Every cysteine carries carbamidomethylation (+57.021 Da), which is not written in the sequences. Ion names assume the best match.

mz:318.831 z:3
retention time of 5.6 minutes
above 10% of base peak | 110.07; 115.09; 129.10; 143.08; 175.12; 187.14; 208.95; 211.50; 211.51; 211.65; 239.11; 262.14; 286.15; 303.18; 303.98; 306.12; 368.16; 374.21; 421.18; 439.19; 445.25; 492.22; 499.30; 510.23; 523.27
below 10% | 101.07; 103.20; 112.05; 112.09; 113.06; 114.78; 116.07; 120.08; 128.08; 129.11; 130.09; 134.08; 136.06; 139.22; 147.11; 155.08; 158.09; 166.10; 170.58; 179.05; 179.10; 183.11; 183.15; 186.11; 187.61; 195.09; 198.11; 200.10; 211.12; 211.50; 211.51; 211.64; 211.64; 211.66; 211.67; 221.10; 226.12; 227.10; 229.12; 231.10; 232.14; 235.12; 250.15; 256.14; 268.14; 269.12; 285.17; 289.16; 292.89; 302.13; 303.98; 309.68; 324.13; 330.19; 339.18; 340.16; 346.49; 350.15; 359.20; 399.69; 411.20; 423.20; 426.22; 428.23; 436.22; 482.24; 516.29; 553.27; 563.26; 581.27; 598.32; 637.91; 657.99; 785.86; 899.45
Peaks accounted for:
175.12	y1
303.18	y2
374.21	y3
187.61	y3²⁺
445.25	y4
516.29	y5
239.11	b2
368.16	b3
439.19	b4
510.23	b5
581.27	b6
158.09	y1-NH3
285.17	y2-H2O
286.15	y2-NH3
179.10	y3-NH3²⁺
428.23	y4-NH3
221.10	b2-H2O
350.15	b3-H2O
421.18	b4-H2O
492.22	b5-H2O
563.26	b6-H2O
211.12	a2
340.16	a3
411.20	a4
482.24	a5
553.27	a6
115.09	int(AA-CO)
143.08	int(AA)
200.10	int(AQ)
231.10	int(TE)
302.13	int(TEA)
101.07	immonium Q
110.07	immonium H
112.09	immonium R-NH3
129.11	immonium R
What it could be: {"HTEAAAAQR": "high"}
Intensity explained: 68%; Bonds covered: 7 of 8; Protein: Heterogeneous nuclear ribonucleoprotein D0 (Hnrnpd, Q60668); Location: 86-94; Neutral mass: 953.471 Da; Residues the ladder does not order: H1-T2

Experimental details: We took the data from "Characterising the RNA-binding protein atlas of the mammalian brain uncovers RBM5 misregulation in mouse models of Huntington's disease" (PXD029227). Sampled organism(s): Mus musculus. Conditions of this sample: material: brain hemisphere dissociated cells; genotype: wild type (R6/2 littermate); treatment: UV cross-linked (254 nm); extract: oligo(dT) pull-down of RNA-bound peptides; method: Q Exactive HF, C18 nanoLC, DDA. The peptides result from digestion with trypsin. Fragmentation technique: HCD.